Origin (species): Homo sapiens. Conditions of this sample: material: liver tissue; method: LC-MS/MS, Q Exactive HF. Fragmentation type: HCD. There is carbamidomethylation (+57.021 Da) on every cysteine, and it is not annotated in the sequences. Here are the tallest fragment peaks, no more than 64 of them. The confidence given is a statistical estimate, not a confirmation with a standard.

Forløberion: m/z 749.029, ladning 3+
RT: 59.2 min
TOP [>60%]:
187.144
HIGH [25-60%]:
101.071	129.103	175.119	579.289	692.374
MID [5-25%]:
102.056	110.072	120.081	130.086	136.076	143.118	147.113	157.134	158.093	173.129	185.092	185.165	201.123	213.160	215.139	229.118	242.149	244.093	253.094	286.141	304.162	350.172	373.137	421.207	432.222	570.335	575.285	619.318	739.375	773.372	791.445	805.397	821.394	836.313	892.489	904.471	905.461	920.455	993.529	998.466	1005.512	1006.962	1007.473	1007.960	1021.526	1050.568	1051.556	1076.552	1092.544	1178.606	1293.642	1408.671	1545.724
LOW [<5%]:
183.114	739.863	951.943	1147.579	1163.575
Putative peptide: TLQDEIHDDQGTTVIFQER [near certain]
Modifications: none; Share of listed intensity explained: 67%; Cleavages seen: 15 of 18; Observed mass: 2244.065 Da
Ion assignments: 101.071: immonium Q; 102.056: immonium E; 110.072: immonium H; 120.081: immonium F; 158.093: y1-17; 173.129: internal-TV-28; 175.119: y1; 183.114: internal-TV-18; 185.165: internal-VI-28; 187.144: a2; 201.123: internal-TV; 213.160: internal-VI; 215.139: b2; 242.149: internal-LQ; 244.093: internal-QD; 253.094: internal-HD; 304.162: y2; 373.137: internal-QDE; 432.222: y3; 579.289: y4; 692.374: y5; 773.372: y13^2; 791.445: y6; 821.394: y14-17^2; 892.489: y7; 951.943: y16^2; 993.529: y8; 1006.962: y17-18^2; 1007.473: y17-17^2; 1050.568: y9; 1178.606: y10; 1293.642: y11; 1408.671: y12; 1545.724: y13